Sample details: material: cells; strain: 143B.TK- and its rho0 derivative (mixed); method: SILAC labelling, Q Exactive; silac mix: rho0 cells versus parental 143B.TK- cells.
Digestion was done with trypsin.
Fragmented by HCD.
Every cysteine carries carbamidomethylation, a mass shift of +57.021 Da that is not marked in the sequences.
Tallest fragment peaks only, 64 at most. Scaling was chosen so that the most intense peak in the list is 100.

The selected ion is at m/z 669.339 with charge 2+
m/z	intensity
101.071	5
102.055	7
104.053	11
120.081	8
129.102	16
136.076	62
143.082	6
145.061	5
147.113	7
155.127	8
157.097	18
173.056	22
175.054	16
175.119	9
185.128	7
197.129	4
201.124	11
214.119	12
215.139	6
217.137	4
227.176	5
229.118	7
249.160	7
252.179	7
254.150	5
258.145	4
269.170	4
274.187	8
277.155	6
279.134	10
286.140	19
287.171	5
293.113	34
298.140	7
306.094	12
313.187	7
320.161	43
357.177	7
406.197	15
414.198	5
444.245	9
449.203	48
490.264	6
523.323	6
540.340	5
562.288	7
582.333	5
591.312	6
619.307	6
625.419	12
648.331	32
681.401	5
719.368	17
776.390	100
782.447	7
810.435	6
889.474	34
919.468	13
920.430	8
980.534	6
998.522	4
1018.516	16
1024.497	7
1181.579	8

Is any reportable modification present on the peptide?
Yes, this peptide carries carbamylation on the N-terminus.

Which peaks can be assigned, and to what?
175.12 y1+, 274.19 y2+, 490.26 y4+, 591.31 y5+, 648.33 y6+, 719.37 y7+, 776.39 y8+, 889.47 y9+, 1018.52 y10+, 1181.58 y11+, 157.10 b1+, 320.16 b2+, 449.20 b3+, 562.29 b4+, 619.31 b5+, 129.10 a1+, 201.12 EV-CO internal, 229.12 EV internal, 293.11 YE internal, 406.20 YEI internal, 102.06 imm E, 136.08 imm Y

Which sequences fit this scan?
1. (carb)-LYEIGAGTSEVR 99%

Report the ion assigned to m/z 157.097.
The signal at m/z 157.097 corresponds to b1+, namely the first residue (L), charge 1+.